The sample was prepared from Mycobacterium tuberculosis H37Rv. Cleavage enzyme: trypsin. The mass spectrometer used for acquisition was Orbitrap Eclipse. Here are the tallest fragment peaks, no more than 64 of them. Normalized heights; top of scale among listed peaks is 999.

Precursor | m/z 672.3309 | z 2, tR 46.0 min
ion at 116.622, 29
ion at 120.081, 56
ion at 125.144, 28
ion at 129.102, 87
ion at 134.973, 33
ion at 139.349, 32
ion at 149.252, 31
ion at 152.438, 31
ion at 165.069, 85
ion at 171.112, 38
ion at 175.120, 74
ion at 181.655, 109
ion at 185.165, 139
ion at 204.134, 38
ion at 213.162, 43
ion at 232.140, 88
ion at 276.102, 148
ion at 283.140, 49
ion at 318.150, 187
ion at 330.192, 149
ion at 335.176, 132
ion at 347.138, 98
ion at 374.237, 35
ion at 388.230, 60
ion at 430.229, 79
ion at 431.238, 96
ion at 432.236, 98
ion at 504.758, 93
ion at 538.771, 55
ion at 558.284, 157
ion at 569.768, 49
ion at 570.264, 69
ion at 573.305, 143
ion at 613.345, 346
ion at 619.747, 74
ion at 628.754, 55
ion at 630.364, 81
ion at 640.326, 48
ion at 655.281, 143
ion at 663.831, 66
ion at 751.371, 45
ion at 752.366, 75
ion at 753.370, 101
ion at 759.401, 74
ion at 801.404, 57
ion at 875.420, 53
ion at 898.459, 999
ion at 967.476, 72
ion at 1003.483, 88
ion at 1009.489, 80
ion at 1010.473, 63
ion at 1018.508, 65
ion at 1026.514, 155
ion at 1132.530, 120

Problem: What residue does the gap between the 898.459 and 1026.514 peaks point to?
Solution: Gap 128.055: glutamine (Q), residue mass 128.059.

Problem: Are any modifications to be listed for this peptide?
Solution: Affirmative: oxidation on M3.

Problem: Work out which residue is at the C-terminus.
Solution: R, that is, arginine.

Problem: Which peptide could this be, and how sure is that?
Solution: VAM(+15.99)QPGMPQGVGR - very high, 99%

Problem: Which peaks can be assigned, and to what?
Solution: 171.112 (b_2), 175.120 (y_1), 232.140 (y_2), 283.140 (internal-QPG), 318.150 (b_3), 347.138 (internal-AM(+15.99)Q), 388.230 (y_4), 613.345 (y_6), 663.831 (precursor-NH3²⁺), 801.404 (y_8), 898.459 (y_9), 1009.489 (y_10-NH3), 1026.514 (y_10)